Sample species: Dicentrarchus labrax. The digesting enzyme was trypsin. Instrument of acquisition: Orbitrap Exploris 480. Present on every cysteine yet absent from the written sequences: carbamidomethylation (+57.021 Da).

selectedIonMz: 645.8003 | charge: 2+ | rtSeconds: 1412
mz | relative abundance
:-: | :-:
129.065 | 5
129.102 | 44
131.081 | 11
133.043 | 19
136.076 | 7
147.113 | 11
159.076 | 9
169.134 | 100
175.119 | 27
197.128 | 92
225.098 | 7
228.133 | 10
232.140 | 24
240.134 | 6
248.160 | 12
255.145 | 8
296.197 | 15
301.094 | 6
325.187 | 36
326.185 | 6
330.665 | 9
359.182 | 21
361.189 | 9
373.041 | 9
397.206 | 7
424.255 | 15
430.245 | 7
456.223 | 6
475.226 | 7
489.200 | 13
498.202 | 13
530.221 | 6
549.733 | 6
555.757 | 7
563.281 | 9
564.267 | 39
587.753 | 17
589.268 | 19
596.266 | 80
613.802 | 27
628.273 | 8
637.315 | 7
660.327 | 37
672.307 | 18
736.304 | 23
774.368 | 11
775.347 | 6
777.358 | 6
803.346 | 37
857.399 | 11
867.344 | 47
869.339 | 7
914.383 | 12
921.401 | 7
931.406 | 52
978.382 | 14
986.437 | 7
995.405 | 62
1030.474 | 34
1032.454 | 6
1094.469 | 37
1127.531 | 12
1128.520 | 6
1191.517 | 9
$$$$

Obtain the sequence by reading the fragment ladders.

Precursor neutral mass is 1289.586 Da (m/z 645.8003, charge state 2+).

y series (read from the C-terminus; start 19.018, water plus a proton):
y1 175.119: +156.101 = R
y2 232.140: +57.021 = G
y4 475.226: +243.086 = a mass that would fit D + Q, or E + N, or G + W
y5 589.268: +114.042 = N
y6 736.304: +147.036 = M(+15.99)
y7 867.344: +131.040 = M
y8 995.405: +128.061 = Q
y9 1094.469: +99.064 = V
y10 1191.517: +97.048 = P
From the final y ion to the whole peptide (MH+): 99.08 = V

b ions: N-terminus first, starting mass one proton (1.007):
b2 197.128: +196.121 = a mass that would fit P + V
b3 296.197: +99.069 = V
b4 424.255: +128.058 = Q

Partial sequence: VPVQMM(ox)N{243.086}GR.

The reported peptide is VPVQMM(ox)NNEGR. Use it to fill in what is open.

Gap 243.086 -> NE (243.086)
Whole peptide: calculated 1289.586 Da, measured 1289.586.

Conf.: confident, 98%
Assignments:
- 169.13: a2
- 175.12: y1
- 197.13: b2
- 228.13: internal VQ
- 232.14: y2
- 296.20: b3
- 325.19: internal PVQ
- 424.26: b4
- 475.23: y4
- 489.20: y8-H2O^2
- 498.20: y8^2
- 564.27: y10-CH4SO^2
- 587.75: y10-NH3^2
- 589.27: y5
- 596.27: y10^2
- 613.80: precursor-CH4SO^2
- 672.31: y6-CH4SO
- 736.30: y6
- 803.35: y7-CH4SO
- 867.34: y7
- 931.41: y8-CH4SO
- 978.38: y8-NH3
- 995.41: y8
- 1030.47: y9-CH4SO
- 1094.47: y9
- 1127.53: y10-CH4SO
- 1191.52: y10